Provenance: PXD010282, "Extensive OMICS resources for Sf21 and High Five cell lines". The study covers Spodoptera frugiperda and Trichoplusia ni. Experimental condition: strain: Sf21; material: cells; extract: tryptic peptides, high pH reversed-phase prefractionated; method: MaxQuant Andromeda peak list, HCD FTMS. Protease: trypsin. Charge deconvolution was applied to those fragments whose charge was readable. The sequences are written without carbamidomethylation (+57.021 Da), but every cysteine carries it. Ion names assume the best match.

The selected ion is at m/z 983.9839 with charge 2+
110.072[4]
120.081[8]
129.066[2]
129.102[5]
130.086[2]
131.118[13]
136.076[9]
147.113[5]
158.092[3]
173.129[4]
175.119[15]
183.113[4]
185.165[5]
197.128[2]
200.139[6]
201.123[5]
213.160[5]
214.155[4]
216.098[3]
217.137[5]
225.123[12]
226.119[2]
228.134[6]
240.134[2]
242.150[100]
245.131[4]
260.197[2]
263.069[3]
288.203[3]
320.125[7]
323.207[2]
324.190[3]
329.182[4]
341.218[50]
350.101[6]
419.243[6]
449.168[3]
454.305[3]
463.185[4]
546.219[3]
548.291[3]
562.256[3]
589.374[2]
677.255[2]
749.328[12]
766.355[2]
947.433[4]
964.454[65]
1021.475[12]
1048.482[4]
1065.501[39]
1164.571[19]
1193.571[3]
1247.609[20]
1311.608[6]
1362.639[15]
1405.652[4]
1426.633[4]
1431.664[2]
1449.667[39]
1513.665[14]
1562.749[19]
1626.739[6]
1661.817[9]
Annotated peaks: 158.09 = y1-NH3, 173.13 = int. LS-CO, 175.12 = y1, 183.11 = int. LS-H2O, 185.17 = int. VL-CO, 200.14 = int. QV-CO, 201.12 = int. LS, 213.16 = int. VL, 214.16 = a2, 217.14 = int. MI-CO, 225.12 = b2-NH3, 228.13 = int. QV, 242.15 = b2, 245.13 = int. MI, 263.07 = int. DM(ox), 288.20 = y2, 320.13 = int. TW(diox), 323.21 = b3-H2O, 324.19 = b3-NH3, 341.22 = b3, 350.10 = int. SDM(ox), 419.24 = y3, 449.17 = int. TW(diox)E, 454.31 = b4, 463.19 = int. LSDM(ox), 546.22 = int. PTW(diox)E, 548.29 = y4, 677.26 = int. PTW(diox)EM, 749.33 = y5-NH3, 766.36 = y5, 947.43 = y7-NH3, 964.45 = y7, 1048.48 = y8-NH3, 1065.50 = y8, 1164.57 = y9, 1247.61 = y10-CH4SO, 1311.61 = y10, 1362.64 = y11-CH4SO, 1426.63 = y11, 1449.67 = y12-CH4SO, 1513.67 = y12, 1562.75 = y13-CH4SO, 1626.74 = y13, 1661.82 = y14-CH4SO
Match: IQVLSDM(ox)VTPTW(diox)EMIR
Match confidence: very likely, 90%
Competing matches: nothing close
Modified residues: oxidation on M7 and dioxidation on W12
Precursor mass error: -0.4 ppm
Bond coverage: 13 of 15
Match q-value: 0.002
Observed mass: 1965.953 Da